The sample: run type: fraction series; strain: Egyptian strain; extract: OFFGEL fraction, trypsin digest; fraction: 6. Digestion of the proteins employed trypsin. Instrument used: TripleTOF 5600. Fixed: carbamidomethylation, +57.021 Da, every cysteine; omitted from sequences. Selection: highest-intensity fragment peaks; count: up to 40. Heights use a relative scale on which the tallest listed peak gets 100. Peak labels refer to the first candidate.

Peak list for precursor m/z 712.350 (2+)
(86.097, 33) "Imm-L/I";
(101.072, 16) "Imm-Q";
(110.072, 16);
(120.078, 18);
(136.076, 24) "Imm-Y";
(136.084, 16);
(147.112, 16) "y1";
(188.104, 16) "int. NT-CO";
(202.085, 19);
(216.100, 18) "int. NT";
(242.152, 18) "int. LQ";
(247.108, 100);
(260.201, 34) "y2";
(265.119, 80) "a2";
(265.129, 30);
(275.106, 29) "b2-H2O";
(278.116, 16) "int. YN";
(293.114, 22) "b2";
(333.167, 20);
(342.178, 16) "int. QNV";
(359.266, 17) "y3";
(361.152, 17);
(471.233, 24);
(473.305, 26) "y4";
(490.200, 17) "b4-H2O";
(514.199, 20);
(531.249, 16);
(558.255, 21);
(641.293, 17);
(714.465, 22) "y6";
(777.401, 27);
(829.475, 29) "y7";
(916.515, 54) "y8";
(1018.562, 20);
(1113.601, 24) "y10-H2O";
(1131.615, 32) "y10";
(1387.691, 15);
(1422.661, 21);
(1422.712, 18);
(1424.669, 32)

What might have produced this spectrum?
- EYNTSDLQNVLK 0.90

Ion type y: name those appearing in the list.
y1, y2, y3, y4, y6, y7, y8 and y10.

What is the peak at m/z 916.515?
m/z 916.515 is labelled y8, which refers to the last 8 residues (SDLQNVLK), charge 1+.

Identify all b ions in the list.
b2.